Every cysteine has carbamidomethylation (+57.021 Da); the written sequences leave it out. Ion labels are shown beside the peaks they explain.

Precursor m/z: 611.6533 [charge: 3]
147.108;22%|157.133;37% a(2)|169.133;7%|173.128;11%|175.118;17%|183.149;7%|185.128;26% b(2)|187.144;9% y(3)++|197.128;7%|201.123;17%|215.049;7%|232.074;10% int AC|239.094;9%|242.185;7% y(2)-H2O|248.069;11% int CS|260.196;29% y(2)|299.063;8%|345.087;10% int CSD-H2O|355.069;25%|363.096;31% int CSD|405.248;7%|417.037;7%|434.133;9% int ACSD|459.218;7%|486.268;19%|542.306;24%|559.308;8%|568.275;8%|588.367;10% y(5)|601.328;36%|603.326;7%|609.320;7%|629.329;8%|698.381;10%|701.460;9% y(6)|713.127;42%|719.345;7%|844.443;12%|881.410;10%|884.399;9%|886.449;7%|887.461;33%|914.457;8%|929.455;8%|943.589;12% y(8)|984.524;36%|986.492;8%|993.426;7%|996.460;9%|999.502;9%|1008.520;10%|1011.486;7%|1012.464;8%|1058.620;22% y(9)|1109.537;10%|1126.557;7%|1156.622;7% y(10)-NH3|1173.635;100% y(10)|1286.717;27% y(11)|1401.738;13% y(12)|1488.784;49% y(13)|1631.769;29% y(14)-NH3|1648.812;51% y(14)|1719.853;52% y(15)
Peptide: IACSDIDDNKLNTILK, 0.99
Mods: only the fixed ones
Share of listed intensity explained: 51%
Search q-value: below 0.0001
Source protein: Uncharacterized protein (g.46429, A0A1B6GD24)
Position in protein: 169-184
Order not fixed by the main ion series: N9-K10, N12-T13, L15-K16

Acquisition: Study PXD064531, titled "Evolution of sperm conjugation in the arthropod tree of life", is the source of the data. Sample conditions: organism: Cuerna striata; material: spermatostyles (pooled from several males); extract: SDS-PAGE gel slice, in-gel tryptic digest; fraction: gel slice 2. The digesting enzyme was trypsin. For these measurements the instrument was Orbitrap Fusion Lumos.